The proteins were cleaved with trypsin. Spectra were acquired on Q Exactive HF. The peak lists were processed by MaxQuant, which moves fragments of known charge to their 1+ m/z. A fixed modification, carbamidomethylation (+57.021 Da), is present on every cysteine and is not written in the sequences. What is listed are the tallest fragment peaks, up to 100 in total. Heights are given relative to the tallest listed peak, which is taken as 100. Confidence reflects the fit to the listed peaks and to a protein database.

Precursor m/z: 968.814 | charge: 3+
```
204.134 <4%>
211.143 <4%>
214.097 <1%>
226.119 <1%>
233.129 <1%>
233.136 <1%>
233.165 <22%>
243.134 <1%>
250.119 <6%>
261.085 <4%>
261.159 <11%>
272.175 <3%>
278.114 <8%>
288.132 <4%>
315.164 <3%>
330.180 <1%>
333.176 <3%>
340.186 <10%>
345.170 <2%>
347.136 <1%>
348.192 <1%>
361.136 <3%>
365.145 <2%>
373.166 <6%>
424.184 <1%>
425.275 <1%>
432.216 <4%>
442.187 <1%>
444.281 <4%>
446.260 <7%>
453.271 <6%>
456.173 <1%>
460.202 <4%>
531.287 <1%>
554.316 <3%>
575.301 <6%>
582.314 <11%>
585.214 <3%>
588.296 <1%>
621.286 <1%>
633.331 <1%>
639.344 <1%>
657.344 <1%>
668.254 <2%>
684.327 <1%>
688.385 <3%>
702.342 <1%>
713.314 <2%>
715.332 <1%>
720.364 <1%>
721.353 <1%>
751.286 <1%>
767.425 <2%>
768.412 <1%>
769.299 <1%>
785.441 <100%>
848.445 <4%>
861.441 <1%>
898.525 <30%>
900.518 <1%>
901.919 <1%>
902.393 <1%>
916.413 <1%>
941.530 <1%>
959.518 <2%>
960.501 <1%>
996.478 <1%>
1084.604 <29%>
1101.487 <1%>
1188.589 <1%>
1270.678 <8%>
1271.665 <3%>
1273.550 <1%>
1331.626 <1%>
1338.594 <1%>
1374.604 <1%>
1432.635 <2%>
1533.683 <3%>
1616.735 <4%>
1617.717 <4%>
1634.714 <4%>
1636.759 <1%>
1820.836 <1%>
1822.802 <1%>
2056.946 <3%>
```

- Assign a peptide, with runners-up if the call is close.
  FLSTGDVKPQDDETTWWIPLELEGK, very strong

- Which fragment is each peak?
  y2: 204.13
IP internal: 211.14
PQ internal: 226.12
a2: 233.17
LE internal: 243.13
b2: 261.16
TW internal: 288.13
y3-H2O: 315.16
b3-H2O: 330.18
y3: 333.18
PLE internal: 340.19
WW-CO internal: 345.17
b3: 348.19
STGD internal: 361.14
WW internal: 373.17
y4: 446.26
IPLE internal: 453.27
PQDD internal: 456.17
y5: 575.30
PLELE internal: 582.31
PQDDE internal: 585.21
b6: 621.29
y6: 688.39
b7-H2O: 702.34
b7: 720.36
y7-H2O: 767.43
y7-NH3: 768.41
y7: 785.44
b8: 848.45
y8: 898.53
b16-H2O++: 901.92
b16-NH3++: 902.39
y9: 1084.60
b11: 1188.59
y10: 1270.68
b13: 1432.64
b14: 1533.68
b15-H2O: 1616.74
b15-NH3: 1617.72
b16: 1820.84